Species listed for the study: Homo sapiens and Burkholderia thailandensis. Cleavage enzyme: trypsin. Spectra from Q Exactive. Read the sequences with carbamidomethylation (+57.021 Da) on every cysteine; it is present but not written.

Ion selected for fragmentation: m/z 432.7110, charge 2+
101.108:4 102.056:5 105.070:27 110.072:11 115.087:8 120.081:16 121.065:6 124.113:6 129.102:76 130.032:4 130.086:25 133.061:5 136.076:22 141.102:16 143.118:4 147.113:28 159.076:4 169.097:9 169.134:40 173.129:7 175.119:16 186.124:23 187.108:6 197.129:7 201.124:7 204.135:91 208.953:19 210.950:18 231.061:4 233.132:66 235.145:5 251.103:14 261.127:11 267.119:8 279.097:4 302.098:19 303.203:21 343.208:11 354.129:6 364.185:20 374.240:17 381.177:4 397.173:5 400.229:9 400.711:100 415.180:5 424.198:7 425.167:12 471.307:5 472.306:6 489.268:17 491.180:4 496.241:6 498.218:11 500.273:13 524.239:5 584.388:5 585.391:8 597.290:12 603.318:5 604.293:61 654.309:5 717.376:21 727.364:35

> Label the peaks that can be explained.
147.113 = y1 +K; 204.135 = y2 +G; 303.203 = y3 +V; 374.240 = y4 +A; 489.268 = y5 +D; 604.293 = y6 +D; 717.376 = y7 +L; 261.127 = b2 +M[Oxidation]L; 491.180 = b4 +DD; 129.102 = y1-H2O; 130.086 = y1-NH3; 186.124 = y2-H2O; 187.108 = y2-NH3; 197.129 = b2-CH4SO; 498.218 = b5-CH4SO; 597.290 = b6-CH4SO; 654.309 = b7-CH4SO; 233.132 = a2; 400.711 = prec-CH4SO++; 424.198 = prec-NH3++; 302.098 = DDA internal; 415.180 = LDDA internal; 101.108 = Imm-K

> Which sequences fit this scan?
- M[Oxidation]LDDAVGK (prob. 99%)

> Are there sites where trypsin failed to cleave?
Zero missed sites.

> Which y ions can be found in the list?
y1, y2, y3, y4, y5, y6 and y7.

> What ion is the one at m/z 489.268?
The ion at m/z 489.268 is y5, corresponding to the last 5 residues (DAVGK), charge 1+.